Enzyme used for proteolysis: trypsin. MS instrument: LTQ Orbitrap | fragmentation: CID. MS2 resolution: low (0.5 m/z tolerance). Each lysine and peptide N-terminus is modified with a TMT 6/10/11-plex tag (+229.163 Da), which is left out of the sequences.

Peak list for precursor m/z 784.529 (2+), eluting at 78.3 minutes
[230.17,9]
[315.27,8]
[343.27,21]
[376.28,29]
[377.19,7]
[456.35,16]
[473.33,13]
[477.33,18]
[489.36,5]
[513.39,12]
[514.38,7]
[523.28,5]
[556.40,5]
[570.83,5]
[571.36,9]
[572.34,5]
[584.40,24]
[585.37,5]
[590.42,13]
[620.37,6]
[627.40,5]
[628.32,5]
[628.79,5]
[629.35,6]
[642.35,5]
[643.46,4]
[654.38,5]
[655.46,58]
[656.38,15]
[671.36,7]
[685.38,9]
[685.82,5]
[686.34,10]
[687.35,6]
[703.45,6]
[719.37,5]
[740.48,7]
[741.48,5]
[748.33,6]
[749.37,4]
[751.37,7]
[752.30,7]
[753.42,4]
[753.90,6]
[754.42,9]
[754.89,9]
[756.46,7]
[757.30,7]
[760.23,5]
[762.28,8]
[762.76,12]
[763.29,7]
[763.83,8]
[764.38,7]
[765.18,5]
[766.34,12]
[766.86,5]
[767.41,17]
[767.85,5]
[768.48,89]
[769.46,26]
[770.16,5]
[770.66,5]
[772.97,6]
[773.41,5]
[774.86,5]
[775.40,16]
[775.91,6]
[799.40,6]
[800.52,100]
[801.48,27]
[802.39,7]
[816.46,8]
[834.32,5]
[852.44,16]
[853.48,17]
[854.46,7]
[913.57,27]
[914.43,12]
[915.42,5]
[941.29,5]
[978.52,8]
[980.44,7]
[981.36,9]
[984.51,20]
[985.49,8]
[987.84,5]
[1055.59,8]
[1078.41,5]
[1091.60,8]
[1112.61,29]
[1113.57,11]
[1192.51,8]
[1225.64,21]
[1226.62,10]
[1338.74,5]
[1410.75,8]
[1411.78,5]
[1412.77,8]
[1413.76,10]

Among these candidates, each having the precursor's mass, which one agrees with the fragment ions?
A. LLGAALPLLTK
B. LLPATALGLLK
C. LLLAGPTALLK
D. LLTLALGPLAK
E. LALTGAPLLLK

It is A, LLGAALPLLTK. Looking at matched b and y ions, we get 20 for A, 9 for B, 9 for C, 9 for D and 9 for E.

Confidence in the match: 99%
Ions assigned: 315.27 is a1, 343.27 is b1, 376.28 is y1, 377.19 is y1 isotope, 456.35 is b2, 477.33 is y2, 513.39 is b3, 556.40 is a4, 584.40 is b4, 585.37 is b4 isotope, 590.42 is y3, 627.40 is a5, 655.46 is b5, 656.38 is b5 isotope, 703.45 is y4, 740.48 is a6, 768.48 is b6, 769.46 is b6 isotope, 775.40 is p-H2O++, 800.52 is y5, 801.48 is y5 isotope, 913.57 is y6, 914.43 is y6 isotope, 1055.59 is y8, 1112.61 is y9, 1113.57 is y9 isotope